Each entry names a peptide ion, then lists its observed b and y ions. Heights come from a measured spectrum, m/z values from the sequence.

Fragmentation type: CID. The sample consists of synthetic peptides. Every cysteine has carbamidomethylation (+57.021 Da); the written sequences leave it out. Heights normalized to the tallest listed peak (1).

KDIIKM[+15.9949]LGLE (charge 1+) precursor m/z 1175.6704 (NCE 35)
357.2133 ... 0.01 [b3], 470.2973 ... 0.06 [b4], 578.2854 ... 0.01 [y5], 598.3923 ... 0.20 [b5], 706.3804 ... 0.11 [y6], 745.4277 ... 0.05 [b6],
819.4645 ... 0.04 [y7], 858.5117 ... 0.21 [b7], 915.5332 ... 0.19 [b8], 932.5485 ... 0.13 [y8], 1028.6173 ... 1.00 [b9], 1047.5754 ... 0.09 [y9]

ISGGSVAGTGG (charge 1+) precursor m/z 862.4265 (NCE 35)
315.1663 ... 0.04 [b4], 362.1670 ... 0.08 [y5], 461.2354 ... 0.10 [y6], 501.2667 ... 0.29 [b6], 548.2675 ... 0.04 [y7], 572.3038 ... 0.48 [b7],
605.2889 ... 0.06 [y8], 629.3253 ... 0.17 [b8], 662.3104 ... 0.33 [y9], 730.3730 ... 0.42 [b9], 749.3424 ... 0.10 [y10], 787.3945 ... 1.00 [b10]

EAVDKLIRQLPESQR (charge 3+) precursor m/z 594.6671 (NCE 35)
201.0870 ... 0.02 [b2], 308.6561 ... 0.14 [y5^2], 365.1981 ... 0.01 [y6^2], 390.2096 ... 0.15 [y3], 415.1823 ... 0.02 [b4], 463.2769 ... 0.05 [b8^2],
507.2780 ... 0.18 [y8^2], 519.2521 ... 0.09 [y4], 527.3062 ... 0.02 [b9^2], 543.2773 ... 0.01 [b5], 563.8200 ... 0.24 [y9^2], 583.8482 ... 0.06 [b10^2],
616.3049 ... 1.00 [y5], 620.3621 ... 0.44 [y10^2], 632.3746 ... 0.01 [b11^2], 656.3614 ... 0.02 [b6], 684.4095 ... 0.28 [y11^2], 696.8959 ... 0.04 [b12^2],
729.3890 ... 0.05 [y6], 740.4119 ... 0.01 [b13^2], 741.9230 ... 0.35 [y12^2], 769.4454 ... 0.01 [b7], 791.4572 ... 0.34 [y13^2], 804.4412 ... 0.02 [b14^2],
826.9758 ... 0.02 [y14^2], 857.4476 ... 0.07 [y7], 1166.6892 ... 0.01 [b10]

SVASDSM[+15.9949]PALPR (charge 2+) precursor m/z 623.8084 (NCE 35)
187.1077 ... 0.02 [b2], 258.1448 ... 0.04 [b3], 272.1717 ... 0.84 [y2], 345.1768 ... 0.03 [b4], 385.2558 ... 0.21 [y3], 460.2038 ... 0.06 [b5],
495.2397 ... 0.04 [y9^2], 530.7582 ... 0.58 [y10^2], 547.2358 ... 0.02 [b6], 553.3456 ... 0.59 [y5], 694.2712 ... 0.23 [b7], 700.3810 ... 0.08 [y6],
787.4131 ... 0.17 [y7], 862.3611 ... 0.15 [b9], 902.4400 ... 0.13 [y8], 975.4452 ... 1.00 [b10], 989.4720 ... 0.18 [y9], 1060.5092 ... 0.17 [y10]

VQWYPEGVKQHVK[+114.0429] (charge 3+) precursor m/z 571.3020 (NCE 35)
228.1343 ... 0.07 [b2], 261.1557 ... 0.01 [y1], 414.2136 ... 0.01 [b3], 455.2669 ... 0.01 [y7^2], 649.8462 ... 0.09 [y10^2], 742.8859 ... 1.00 [y11^2]

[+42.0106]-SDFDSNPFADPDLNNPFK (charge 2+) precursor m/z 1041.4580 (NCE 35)
391.2340 ... 0.07 [y3], 392.1452 ... 0.07 [b3], 505.2769 ... 0.08 [y4], 507.1722 ... 0.15 [b4], 594.2042 ... 0.09 [b5], 619.3198 ... 0.08 [y5],
687.8381 ... 0.05 [y12^2], 708.2471 ... 0.13 [b6], 732.4039 ... 0.07 [y6], 744.8595 ... 0.02 [y13^2], 788.3755 ... 0.03 [y14^2], 805.2999 ... 0.05 [b7],
845.8890 ... 0.03 [y15^2], 847.4308 ... 0.03 [y7], 919.4232 ... 0.05 [y16^2], 944.4836 ... 1.00 [y8], 952.3683 ... 0.19 [b8], 976.9367 ... 0.17 [y17^2],
1023.4054 ... 0.47 [b9], 1059.5105 ... 0.88 [y9], 1130.5476 ... 0.30 [y10], 1138.4324 ... 0.11 [b10], 1277.6161 ... 0.05 [y11], 1374.6688 ... 0.80 [y12],
1463.5962 ... 0.04 [b13], 1488.7118 ... 0.06 [y13], 1575.7438 ... 0.02 [y14], 1577.6390 ... 0.03 [b14], 1691.6820 ... 0.05 [b15]

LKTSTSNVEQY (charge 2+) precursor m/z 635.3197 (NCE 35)
182.0812 ... 0.03 [y1], 242.1863 ... 0.09 [b2], 310.1397 ... 0.20 [y2], 343.2340 ... 0.06 [b3], 366.6980 ... 0.06 [b7^2], 416.2322 ... 0.03 [b8^2],
430.2660 ... 0.17 [b4], 439.1823 ... 0.14 [y3], 480.7535 ... 0.14 [b9^2], 531.3137 ... 0.26 [b5], 538.2507 ... 0.14 [y4], 544.7828 ... 1.00 [b10^2],
578.7776 ... 0.11 [y10^2], 618.3457 ... 0.60 [b6], 652.2937 ... 0.06 [y5], 732.3887 ... 0.14 [b7], 739.3257 ... 0.09 [y6], 831.4570 ... 0.54 [b8],
840.3734 ... 0.09 [y7], 927.4054 ... 0.03 [y8], 960.4996 ... 0.77 [b9], 1028.4531 ... 0.26 [y9], 1088.5582 ... 0.23 [b10]

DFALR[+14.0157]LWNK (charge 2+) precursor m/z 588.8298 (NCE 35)
261.1557 ... 0.09 [y2], 263.1026 ... 0.08 [b2], 334.1397 ... 0.10 [b3], 422.2636 ... 0.04 [y6^2], 447.2238 ... 0.08 [b4], 457.7822 ... 0.18 [y7^2],
458.7556 ... 0.01 [b7^2], 515.7771 ... 0.03 [b8^2], 531.3163 ... 1.00 [y8^2], 560.3191 ... 0.13 [y4], 617.3406 ... 0.09 [b5], 730.4359 ... 0.24 [y5],
843.5200 ... 0.10 [y6], 914.5571 ... 0.13 [y7], 916.5040 ... 0.37 [b7], 1030.5469 ... 0.26 [b8]

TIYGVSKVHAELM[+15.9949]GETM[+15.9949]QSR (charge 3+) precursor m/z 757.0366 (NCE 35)
375.2133 ... 0.01 [b7^2], 378.2024 ... 0.02 [b3], 384.1713 ... 0.02 [y6^2], 390.2096 ... 0.03 [y3], 435.2238 ... 0.02 [b4], 486.1997 ... 0.05 [y8^2],
493.2769 ... 0.03 [b9^2], 528.7955 ... 0.03 [b10^2], 534.2922 ... 0.04 [b5], 537.2449 ... 0.04 [y4], 542.7417 ... 0.08 [y9^2], 593.3168 ... 0.09 [b11^2],
607.2630 ... 0.03 [y10^2], 621.3243 ... 0.05 [b6], 638.2927 ... 0.10 [y5], 642.7816 ... 0.11 [y11^2], 649.8588 ... 0.11 [b12^2], 711.3110 ... 0.19 [y12^2],
723.3765 ... 0.21 [b13^2], 749.4192 ... 0.03 [b7], 760.8452 ... 0.03 [y13^2], 767.3352 ... 0.03 [y6], 816.4085 ... 0.08 [b15^2], 824.3567 ... 0.23 [y7],
848.4876 ... 0.05 [b8], 866.9324 ... 0.03 [b16^2], 868.4088 ... 0.24 [y15^2], 917.9429 ... 0.11 [y16^2], 940.4501 ... 0.06 [b17^2], 946.4537 ... 0.34 [y17^2],
971.3921 ... 0.15 [y8], 985.5466 ... 0.07 [b9], 1004.4794 ... 0.05 [b18^2], 1027.9854 ... 1.00 [y18^2], 1047.9954 ... 0.04 [b19^2], 1056.5836 ... 0.03 [b10],
1084.4762 ... 0.07 [y9], 1185.6262 ... 0.01 [b11], 1213.5188 ... 0.04 [y10], 1284.5559 ... 0.04 [y11], 1298.7103 ... 0.04 [b12]

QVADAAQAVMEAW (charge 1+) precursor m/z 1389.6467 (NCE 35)
556.2725 ... 0.04 [b6], 684.3311 ... 0.05 [b7], 755.3682 ... 0.09 [b8], 834.3815 ... 0.04 [y7], 854.4366 ... 0.22 [b9], 905.4186 ... 0.02 [y8],
985.4772 ... 0.16 [b10], 1114.5198 ... 0.46 [b11], 1162.5198 ... 0.02 [y11], 1185.5569 ... 1.00 [b12]

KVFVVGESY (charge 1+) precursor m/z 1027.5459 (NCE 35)
375.2391 ... 0.04 [b3], 455.1772 ... 0.02 [y4], 474.3075 ... 0.20 [b4], 554.2457 ... 0.10 [y5], 573.3759 ... 0.49 [b5], 630.3973 ... 0.19 [b6],
653.3141 ... 0.13 [y6], 759.4399 ... 1.00 [b7], 800.3825 ... 0.15 [y7], 846.4720 ... 0.99 [b8], 899.4509 ... 0.03 [y8]